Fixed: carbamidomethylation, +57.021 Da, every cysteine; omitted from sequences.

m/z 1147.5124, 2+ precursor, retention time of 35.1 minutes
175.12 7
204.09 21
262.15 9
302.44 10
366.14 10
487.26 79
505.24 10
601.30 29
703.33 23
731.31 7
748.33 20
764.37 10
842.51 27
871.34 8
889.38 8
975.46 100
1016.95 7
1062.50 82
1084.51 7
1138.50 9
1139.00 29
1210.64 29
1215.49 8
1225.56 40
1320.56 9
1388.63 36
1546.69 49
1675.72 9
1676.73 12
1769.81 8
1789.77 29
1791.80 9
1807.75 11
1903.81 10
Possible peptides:
#1 FN[+0.9840]KNNEGTYYSPNYNPQSR, 0.50
#2 FNKN[+0.9840]NEGTYYSPNYNPQSR, 0.40
Positional isomers that this scan does not fully resolve.
From protein: Ceruloplasmin (CP, P00450)
Neutral mass: 2293.010 Da
Peak labels (first sequence): y1 175.12; y2 262.15; y4 487.26; b4 505.24; y5 601.30; b6-NH3 731.31; b6 748.33; y6 764.37; y8 975.46; b17++ 1016.95; y9 1062.50; p-H2O++ 1138.50; p-NH3++ 1139.00; b10-NH3 1215.49; y10 1225.56; y11 1388.63; y13 1546.69; y14 1675.72; y14 iso1 1676.73; y15 1789.77; b15 1807.75; y16 1903.81

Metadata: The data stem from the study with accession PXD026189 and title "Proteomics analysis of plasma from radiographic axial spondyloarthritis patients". Sample: Homo sapiens. Sample details: material: depleted plasma; treatment: adalimumab; clinical group: axial spondyloarthritis, responder. The digesting enzyme was trypsin. The data come from Q Exactive HF.